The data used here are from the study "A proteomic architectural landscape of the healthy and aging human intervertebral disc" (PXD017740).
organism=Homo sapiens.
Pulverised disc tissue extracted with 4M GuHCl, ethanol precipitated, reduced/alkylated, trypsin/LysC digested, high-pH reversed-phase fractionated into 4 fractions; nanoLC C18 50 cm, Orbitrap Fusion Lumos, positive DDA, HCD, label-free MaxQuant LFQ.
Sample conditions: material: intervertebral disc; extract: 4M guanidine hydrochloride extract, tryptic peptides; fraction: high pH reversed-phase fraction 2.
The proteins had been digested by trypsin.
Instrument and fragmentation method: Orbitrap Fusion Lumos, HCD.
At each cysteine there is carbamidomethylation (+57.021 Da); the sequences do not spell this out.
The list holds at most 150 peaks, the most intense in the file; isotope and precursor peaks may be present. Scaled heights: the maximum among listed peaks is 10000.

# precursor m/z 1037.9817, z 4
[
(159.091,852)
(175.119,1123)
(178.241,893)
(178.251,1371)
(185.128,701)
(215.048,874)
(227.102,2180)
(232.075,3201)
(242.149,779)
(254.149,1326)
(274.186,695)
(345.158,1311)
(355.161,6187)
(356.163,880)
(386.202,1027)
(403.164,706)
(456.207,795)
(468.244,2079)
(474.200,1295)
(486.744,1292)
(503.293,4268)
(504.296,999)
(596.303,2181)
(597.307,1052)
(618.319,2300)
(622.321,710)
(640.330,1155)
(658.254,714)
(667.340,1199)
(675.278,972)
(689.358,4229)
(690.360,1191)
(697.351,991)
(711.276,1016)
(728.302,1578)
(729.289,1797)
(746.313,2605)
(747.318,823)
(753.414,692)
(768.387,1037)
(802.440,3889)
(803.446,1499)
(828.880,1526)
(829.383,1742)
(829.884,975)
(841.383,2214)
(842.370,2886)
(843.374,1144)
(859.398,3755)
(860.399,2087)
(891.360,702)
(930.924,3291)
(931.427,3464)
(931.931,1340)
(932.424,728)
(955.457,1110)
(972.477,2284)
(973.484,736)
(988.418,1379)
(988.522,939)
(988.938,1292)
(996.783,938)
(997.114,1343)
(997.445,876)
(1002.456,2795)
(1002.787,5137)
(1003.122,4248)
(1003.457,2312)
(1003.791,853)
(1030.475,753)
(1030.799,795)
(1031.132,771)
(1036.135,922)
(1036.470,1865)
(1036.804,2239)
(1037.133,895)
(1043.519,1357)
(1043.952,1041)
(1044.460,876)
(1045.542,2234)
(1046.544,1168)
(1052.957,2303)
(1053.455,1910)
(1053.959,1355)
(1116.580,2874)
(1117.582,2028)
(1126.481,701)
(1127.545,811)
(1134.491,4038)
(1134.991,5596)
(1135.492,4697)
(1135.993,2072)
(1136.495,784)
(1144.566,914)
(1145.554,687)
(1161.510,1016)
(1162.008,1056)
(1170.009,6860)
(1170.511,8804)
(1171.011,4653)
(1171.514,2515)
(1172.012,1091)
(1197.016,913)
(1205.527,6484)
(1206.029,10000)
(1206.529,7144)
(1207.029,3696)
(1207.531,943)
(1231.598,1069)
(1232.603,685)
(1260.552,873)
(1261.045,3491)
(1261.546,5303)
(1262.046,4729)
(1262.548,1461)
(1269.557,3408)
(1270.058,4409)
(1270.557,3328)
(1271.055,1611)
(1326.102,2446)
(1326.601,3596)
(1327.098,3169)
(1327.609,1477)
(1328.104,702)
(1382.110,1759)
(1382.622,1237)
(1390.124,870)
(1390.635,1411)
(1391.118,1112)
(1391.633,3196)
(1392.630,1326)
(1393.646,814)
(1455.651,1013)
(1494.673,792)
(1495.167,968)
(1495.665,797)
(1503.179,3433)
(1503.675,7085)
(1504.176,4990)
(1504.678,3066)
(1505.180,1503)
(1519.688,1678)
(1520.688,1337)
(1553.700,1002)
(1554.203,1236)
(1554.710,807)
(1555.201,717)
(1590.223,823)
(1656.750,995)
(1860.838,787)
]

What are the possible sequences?
ACLQ[+0.9840]NSAIIATPEQLQAAYEDGFHQCDAGWLADQTVR [85%] / ACLQN[+0.9840]SAIIATPEQLQAAYEDGFHQCDAGWLADQTVR [10%]
Localization is not certain.

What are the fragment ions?
159.091 (imm W) | 175.119 (y1) | 185.128 (int. AI) | 227.102 (int. PE) | 232.075 (b2) | 242.149 (int. QL) | 274.186 (y2) | 345.158 (b3) | 355.161 (int. PEQ) | 356.163 (int. PEQ+i) | 386.202 (int. NSAI) | 403.164 (int. CLQ[+0.9840]) | 456.207 (int. TPEQ) | 468.244 (int. PEQL) | 474.200 (b4) | 503.293 (y4) | 504.296 (y4+i) | 596.303 (int. PEQLQ) | 597.307 (int. PEQLQ+i) | 618.319 (y5) | 658.254 (b6-NH3) | 667.340 (int. PEQLQA) | 675.278 (b6) | 689.358 (y6) | 690.360 (y6+i) | 728.302 (b7-H2O) | 729.289 (b7-NH3) | 746.313 (b7) | 747.318 (b7+i) | 802.440 (y7) | 803.446 (y7+i) | 828.880 (y14²⁺) | 829.383 (y14²⁺+i) | 829.884 (y14²⁺+2i) | 841.383 (b8-H2O) | 842.370 (b8-NH3) | 843.374 (b8-NH3+i) | 859.398 (b8) | 860.399 (b8+i) | 930.924 (y16²⁺) | 931.427 (y16²⁺+i) | 931.931 (y16²⁺+2i) | 932.424 (y16²⁺+3i) | 955.457 (b9-NH3) | 972.477 (b9) | 973.484 (b9+i) | 988.522 (y8) | 1002.456 (y26³⁺) | 1002.787 (y26³⁺+i) | 1003.122 (y26³⁺+2i) | 1003.457 (y26³⁺+3i) | 1036.135 (y27³⁺) | 1036.470 (y27³⁺+i) | 1036.804 (y27³⁺+2i) | 1037.133 (y27³⁺+3i) | 1043.519 (b10) | 1043.952 (y18-H2O²⁺) | 1044.460 (y18-H2O²⁺+i) | 1045.542 (y9) | 1046.544 (y9+i) | 1052.957 (y18²⁺) | 1053.455 (y18²⁺+i) | 1053.959 (y18²⁺+2i) | 1116.580 (y10) | 1117.582 (y10+i) | 1127.545 (b11-NH3) | 1134.491 (y19²⁺) | 1134.991 (y19²⁺+i) | 1135.492 (y19²⁺+2i) | 1135.993 (y19²⁺+3i) | 1144.566 (b11) | 1170.009 (y20²⁺) | 1170.511 (y20²⁺+i) | 1171.011 (y20²⁺+2i) | 1171.514 (y20²⁺+3i) | 1197.016 (y21-NH3²⁺) | 1205.527 (y21²⁺) | 1206.029 (y21²⁺+i) | 1206.529 (y21²⁺+2i) | 1207.029 (y21²⁺+3i) | 1231.598 (y11) | 1232.603 (y11+i) | 1260.552 (y22-H2O²⁺) | 1261.045 (y22-NH3²⁺) | 1261.546 (y22-NH3²⁺+i) | 1262.046 (y22-NH3²⁺+2i) | 1262.548 (y22-NH3²⁺+3i) | 1269.557 (y22²⁺) | 1270.058 (y22²⁺+i) | 1270.557 (y22²⁺+2i) | 1271.055 (y22²⁺+3i) | 1326.102 (y23²⁺) | 1326.601 (y23²⁺+i) | 1327.098 (y23²⁺+2i) | 1327.609 (y23²⁺+3i) | 1390.124 (y24²⁺) | 1390.635 (y24²⁺+i) | 1391.633 (y12) | 1392.630 (y12+i) | 1494.673 (y26-NH3²⁺) | 1495.167 (y26-NH3²⁺+i) | 1495.665 (y26-NH3²⁺+2i) | 1503.179 (y26²⁺) | 1503.675 (y26²⁺+i) | 1504.176 (y26²⁺+2i) | 1504.678 (y26²⁺+3i) | 1519.688 (y13) | 1520.688 (y13+i) | 1553.700 (y27²⁺) | 1554.203 (y27²⁺+i) | 1554.710 (y27²⁺+2i) | 1555.201 (y27²⁺+3i) | 1656.750 (y14) | 1860.838 (y16)